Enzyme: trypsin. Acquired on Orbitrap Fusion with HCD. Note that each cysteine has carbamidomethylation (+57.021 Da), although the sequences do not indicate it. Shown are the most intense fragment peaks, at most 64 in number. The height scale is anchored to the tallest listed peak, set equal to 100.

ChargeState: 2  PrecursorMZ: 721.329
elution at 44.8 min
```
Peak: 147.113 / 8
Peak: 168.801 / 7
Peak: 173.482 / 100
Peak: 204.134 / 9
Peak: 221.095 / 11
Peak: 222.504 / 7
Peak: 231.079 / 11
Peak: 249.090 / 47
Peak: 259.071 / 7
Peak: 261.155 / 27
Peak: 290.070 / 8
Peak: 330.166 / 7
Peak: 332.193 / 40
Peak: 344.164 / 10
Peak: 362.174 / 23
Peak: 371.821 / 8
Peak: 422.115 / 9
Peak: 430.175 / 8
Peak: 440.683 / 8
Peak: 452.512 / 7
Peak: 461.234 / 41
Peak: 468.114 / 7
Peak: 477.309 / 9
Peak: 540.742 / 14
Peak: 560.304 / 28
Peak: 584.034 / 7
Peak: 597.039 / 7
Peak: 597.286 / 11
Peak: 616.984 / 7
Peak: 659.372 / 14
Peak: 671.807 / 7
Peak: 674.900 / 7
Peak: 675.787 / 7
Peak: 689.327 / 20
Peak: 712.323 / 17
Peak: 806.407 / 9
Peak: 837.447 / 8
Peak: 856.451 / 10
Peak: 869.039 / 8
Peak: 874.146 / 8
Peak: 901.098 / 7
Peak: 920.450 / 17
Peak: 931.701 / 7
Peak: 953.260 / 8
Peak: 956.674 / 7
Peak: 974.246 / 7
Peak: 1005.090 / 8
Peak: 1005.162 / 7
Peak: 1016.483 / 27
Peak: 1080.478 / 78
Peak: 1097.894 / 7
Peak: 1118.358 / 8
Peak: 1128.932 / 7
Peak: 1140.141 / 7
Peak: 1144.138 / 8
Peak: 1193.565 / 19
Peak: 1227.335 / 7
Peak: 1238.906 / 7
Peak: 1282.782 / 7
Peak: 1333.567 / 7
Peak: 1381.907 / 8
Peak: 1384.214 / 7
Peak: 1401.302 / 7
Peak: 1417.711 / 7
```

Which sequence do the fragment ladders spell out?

The neutral mass is 1440.643 Da for the 2+ precursor at m/z 721.329.

y-ion ladder, read starting at the C-terminus, from H2O plus a proton (19.018):
y1 147.113: +128.095 = K
y2 204.134: +57.021 = G
y3 261.155: +57.021 = G
y4 332.193: +71.038 = A
y5 461.234: +129.041 = E
y6 560.304: +99.070 = V
y7 659.372: +99.068 = V
y8 806.407: +147.035 = M(+15.99)
y9 920.450: +114.043 = N
y10 1080.478: +160.028 = C(+57.02)
y11 1193.565: +113.087 = L/I
The whole peptide (MH+) lies 248.09 above the last y ion, matching a gap (could be M(+15.99) + T, in either order)

Take a proton (1.007) as the start and read the b series from the N-terminus:
b2 249.090: +248.083 = a gap (could be M(+15.99) + T, in either order)
b3 362.174: +113.084 = L/I

That gives {248.083}LCNM[Oxidation]VVEAGGK; these steps do not settle the rest. L = Leu or Ile.

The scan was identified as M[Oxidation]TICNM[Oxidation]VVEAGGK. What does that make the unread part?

The gap of 248.083 is M[Oxidation]T, calculated 248.083.
Total: 1440.641 Da calculated, 1440.643 Da from the precursor.

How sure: 0.99
Interpreted peaks: y1 = 147.113, y2 = 204.134, a2 = 221.095, b2-H2O = 231.079, b2 = 249.090, y3 = 261.155, y4 = 332.193, b3-H2O = 344.164, b3 = 362.174, int. CNM[Oxidation] = 422.115, y5 = 461.234, y10++ = 540.742, y6 = 560.304, y11++ = 597.286, y7 = 659.372, precursor-CH4SO++ = 689.327, precursor-H2O++ = 712.323, y8 = 806.407, y9-CH4SO = 856.451, y9 = 920.450, y10-CH4SO = 1016.483, y10 = 1080.478, y11 = 1193.565